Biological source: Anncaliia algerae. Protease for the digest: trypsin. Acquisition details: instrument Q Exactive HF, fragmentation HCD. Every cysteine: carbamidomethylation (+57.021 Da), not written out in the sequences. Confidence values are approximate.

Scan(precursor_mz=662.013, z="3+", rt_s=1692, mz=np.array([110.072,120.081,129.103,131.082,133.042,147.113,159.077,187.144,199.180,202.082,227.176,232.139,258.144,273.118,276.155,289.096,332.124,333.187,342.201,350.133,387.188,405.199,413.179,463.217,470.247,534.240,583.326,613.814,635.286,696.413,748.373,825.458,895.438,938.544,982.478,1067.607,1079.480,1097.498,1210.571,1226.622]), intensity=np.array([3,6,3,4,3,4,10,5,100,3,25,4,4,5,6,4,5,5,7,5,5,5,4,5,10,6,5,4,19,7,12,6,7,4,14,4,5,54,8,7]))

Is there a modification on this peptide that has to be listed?
No reportable modification.

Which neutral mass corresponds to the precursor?
(m/z − 1.00728) × 3 = 1983.017 Da.

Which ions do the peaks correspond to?
232.139  y2
333.187  y3
470.247  y4
583.326  y5
696.413  y6
825.458  y7
938.544  y8
1226.622  y10
613.814  y10++
159.077  b2
413.179  b6-H2O
131.082  a2
110.072  immonium H
133.042  immonium C(cam)

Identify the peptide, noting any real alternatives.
{"TGSGGAITICQLELLHTGR": 0.99}
Likely interfering peptide: IIDSFLTEEEK, 2+, precursor 662.33. Ions: y1 147.113, b2 227.176, y2 276.155, b3 342.201, y3 405.199, y4 534.240, y5 635.286, y6 748.373, y7 895.438, y9 1097.498